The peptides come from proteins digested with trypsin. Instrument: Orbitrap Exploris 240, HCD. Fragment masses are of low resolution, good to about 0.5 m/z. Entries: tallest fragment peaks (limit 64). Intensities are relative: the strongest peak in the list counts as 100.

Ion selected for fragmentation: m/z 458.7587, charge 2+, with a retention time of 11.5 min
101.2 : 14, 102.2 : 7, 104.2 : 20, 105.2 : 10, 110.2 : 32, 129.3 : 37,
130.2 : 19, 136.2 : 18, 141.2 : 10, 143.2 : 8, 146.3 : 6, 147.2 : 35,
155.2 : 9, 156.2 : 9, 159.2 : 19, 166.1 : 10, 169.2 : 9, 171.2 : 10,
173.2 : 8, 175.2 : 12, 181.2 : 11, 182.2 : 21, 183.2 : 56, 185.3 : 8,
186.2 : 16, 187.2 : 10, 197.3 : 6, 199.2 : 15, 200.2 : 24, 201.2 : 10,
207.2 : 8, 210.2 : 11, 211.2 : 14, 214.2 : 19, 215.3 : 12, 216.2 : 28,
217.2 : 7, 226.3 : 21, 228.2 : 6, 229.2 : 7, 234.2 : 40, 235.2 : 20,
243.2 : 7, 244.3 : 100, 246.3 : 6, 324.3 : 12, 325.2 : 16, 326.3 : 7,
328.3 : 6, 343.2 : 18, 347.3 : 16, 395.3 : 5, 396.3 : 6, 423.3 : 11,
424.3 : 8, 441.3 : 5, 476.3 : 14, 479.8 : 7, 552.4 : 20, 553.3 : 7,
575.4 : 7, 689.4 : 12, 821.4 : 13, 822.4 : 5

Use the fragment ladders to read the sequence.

A neutral mass of 915.503 Da follows from the precursor at m/z 458.7587 with charge 2+.

Starting from water plus a proton (19.018), the y series reads from the C-terminus:
y1 147.2: +128.2 = K/Q
y2 234.2: +87.0 = S
y3 347.3: +113.1 = L/I
y4 476.3: +129.0 = E
y5 575.4: +99.1 = V
y6 689.4: +114.0 = N
MH+ exceeds the last y ion by 227.1, corresponding to a gap that may be A + R, or K/Q + V, or L/I + N (this step gives no order)

b series, read from the N-terminus, starting from a proton (1.007):
b2 228.2: +227.2 = a gap that may be A + R, or K/Q + V, or L/I + N (this step gives no order)
b4 441.3: +213.1 = a gap that may be G + R, or N + V (this step gives no order)

Reading, N- to C-terminus: <227.2>NVELS(K/Q) (unresolved stretches are given as masses). L = Leu or Ile.

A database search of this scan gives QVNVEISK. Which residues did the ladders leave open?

227.2: QV, 227.127 by calculation
The whole peptide comes to 915.503 Da, against 915.503 measured.

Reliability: 0.99
Ions assigned: a1 101.2; y1-18 129.3; y1 147.2; a2 200.2; b2-18 210.2; b2-17 211.2; y2-18 216.2; b2 228.2; y2 234.2; b3-18 324.3; b3-17 325.2; y3 347.3; b4-18 423.3; b4 441.3; y4 476.3; b5-18 552.4; y5 575.4; y6 689.4